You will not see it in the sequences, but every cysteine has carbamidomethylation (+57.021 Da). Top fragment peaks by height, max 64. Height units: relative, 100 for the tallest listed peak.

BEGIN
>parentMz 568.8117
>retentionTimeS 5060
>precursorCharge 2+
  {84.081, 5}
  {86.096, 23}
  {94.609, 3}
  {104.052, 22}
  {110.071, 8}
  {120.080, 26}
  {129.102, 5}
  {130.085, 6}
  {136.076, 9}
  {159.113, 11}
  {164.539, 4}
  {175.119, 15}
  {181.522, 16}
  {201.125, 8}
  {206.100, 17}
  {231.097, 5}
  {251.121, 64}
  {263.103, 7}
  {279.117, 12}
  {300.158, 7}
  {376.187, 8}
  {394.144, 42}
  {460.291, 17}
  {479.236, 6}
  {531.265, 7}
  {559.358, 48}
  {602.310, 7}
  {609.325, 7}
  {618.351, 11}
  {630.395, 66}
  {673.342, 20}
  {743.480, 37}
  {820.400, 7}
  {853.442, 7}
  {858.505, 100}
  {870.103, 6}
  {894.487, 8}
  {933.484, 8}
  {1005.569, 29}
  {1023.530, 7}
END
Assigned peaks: 175.119 -> y1, 460.291 -> y4, 559.358 -> y5, 630.395 -> y6, 743.480 -> y7, 858.505 -> y8, 1005.569 -> y9, 279.117 -> b2, 394.144 -> b3, 251.121 -> a2, 263.103 -> internal FD, 300.158 -> internal DLA, 376.187 -> internal FDL, 86.096 -> immonium L/I, 104.052 -> immonium M, 120.080 -> immonium F
Proposed peptides:
* MFDLAVATLR | 0.99
Molecular formula: C51H85N13O14S
Monoisotopic mass: 1135.6060 Da
Mass error: +2.5 ppm
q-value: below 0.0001
Protein: Uncharacterized protein (TGME49_252340, S8FDU5)
Position in protein: 930-939
Taxon: Toxoplasma gondii
Order not shown by the fragments: A7-L9

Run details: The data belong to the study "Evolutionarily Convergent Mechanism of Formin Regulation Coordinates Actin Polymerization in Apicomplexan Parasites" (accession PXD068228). The sample was taken from Toxoplasma gondii ME49. Recorded for this sample: strain: ME49; extract: in-gel tryptic digest. Cleavage enzyme: trypsin. Spectra from Orbitrap Eclipse.